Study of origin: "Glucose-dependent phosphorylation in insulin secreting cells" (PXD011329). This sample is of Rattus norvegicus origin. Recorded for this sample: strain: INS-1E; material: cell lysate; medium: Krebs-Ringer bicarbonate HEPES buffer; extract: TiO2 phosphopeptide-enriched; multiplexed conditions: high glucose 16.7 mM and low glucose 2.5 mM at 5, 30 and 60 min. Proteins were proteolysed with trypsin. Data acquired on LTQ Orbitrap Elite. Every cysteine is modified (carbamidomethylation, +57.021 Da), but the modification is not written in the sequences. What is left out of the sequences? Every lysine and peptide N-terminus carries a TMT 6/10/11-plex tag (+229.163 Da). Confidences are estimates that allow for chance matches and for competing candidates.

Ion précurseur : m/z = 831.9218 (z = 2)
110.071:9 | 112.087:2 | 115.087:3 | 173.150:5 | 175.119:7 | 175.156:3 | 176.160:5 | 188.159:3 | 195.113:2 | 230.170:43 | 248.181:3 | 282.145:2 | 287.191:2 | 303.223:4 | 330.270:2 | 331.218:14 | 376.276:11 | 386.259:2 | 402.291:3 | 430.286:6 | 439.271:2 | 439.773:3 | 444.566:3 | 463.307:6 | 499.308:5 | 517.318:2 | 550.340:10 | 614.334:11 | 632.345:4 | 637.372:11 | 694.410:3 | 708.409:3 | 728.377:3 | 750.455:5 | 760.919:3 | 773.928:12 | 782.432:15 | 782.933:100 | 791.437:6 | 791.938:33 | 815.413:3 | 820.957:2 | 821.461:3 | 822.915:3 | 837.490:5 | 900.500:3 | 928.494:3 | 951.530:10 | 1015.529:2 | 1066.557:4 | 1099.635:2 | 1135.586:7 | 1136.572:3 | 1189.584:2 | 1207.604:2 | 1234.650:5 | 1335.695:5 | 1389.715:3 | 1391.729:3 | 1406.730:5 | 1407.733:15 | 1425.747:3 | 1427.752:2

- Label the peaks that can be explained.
  782.933 is prec-98^2+, 230.170 is whole tag, 331.218 is b1, 637.372 is y4, 614.334 is b4-98, 376.276 is y1, 951.530 is y7, 550.340 is y3, 1135.586 is y9-98, 430.286 is b2, 463.307 is y2, 499.308 is b3-98, 1234.650 is y10-98, 750.455 is y5, 837.490 is y6, 303.223 is a1, 1066.557 is y8, 928.494 is b7-98, 402.291 is a2, 815.413 is b6-98, 822.915 is prec-18^2+, 728.377 is b5-98, 1015.529 is b8-98, 1189.584 is b10-98

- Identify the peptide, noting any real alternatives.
  TVS[+79.9663]DNSLSSSK
Estimated confidence: secure

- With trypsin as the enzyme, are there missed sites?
  No.

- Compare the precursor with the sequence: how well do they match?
  The calculated value is m/z 831.9212, and the resulting error is +0.7 ppm.